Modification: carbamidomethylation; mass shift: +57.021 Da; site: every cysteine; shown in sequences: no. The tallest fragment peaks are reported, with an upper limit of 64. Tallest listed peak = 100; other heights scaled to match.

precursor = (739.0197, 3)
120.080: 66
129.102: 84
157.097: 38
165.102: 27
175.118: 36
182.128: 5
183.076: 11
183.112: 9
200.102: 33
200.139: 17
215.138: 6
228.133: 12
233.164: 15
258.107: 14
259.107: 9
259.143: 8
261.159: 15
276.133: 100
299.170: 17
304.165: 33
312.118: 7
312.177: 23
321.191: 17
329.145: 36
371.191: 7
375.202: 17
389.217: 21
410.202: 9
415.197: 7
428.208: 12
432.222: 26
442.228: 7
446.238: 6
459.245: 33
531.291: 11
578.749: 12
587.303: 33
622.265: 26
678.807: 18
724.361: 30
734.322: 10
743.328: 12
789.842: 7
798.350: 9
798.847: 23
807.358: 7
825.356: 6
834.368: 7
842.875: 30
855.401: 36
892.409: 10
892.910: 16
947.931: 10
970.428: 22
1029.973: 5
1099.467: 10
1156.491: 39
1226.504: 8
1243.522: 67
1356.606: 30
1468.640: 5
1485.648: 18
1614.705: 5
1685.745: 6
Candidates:
* (carb)-IFQVAQELSGEDMHQFHR (0.99)
Monoisotopic mass: 2214.0276 Da
Error: +4.3 ppm
Bond coverage: 17 of 17
From protein: Translin-associated protein X (TSNAX, Q99598)
Stretches of unproven order: none
Marked peaks:
mz,ion
276.133,internal-FQ
129.102,a1
1243.522,y10
120.080,immonium F
1156.491,y9
157.097,b1
329.145,internal-AQE
175.118,y1
855.401,y6
459.245,y3
304.165,b2
200.102,internal-AQ
587.303,y4
724.361,y5
842.875,y14++
1356.606,y11
622.265,y10++
432.222,b3
312.177,y2
798.847,y13-NH3++
970.428,y7
678.807,y11++
1485.648,y12
375.202,internal-FQV
299.170,internal-QVA
200.139,internal-QV-CO
892.910,y15++ iso1
258.107,internal-QE
578.749,y9++
743.328,y12++
428.208,y6++
228.133,internal-QV
531.291,b4
734.322,y12-H2O++
892.409,y15++
947.931,y16-NH3++
1099.467,y8
798.350,y13-H2O++
1226.504,y10-NH3
371.191,internal-QEL
415.197,b3-NH3
442.228,internal-AQEL
807.358,y13++
834.368,y14-NH3++
446.238,internal-FQVA
1029.973,y17++

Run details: Species: Homo sapiens. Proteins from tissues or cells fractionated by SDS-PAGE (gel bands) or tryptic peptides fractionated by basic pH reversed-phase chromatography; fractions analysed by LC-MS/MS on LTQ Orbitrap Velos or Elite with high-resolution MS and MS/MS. Recorded for this sample: clinical group: histologically normal; time: fetal; material: testis; extract: basic reversed-phase peptide fractionation; method: basic reversed-phase fractionation, LTQ Orbitrap Elite; fraction: 27. The protein sample was treated with trypsin for digestion. Ions fragmented via HCD.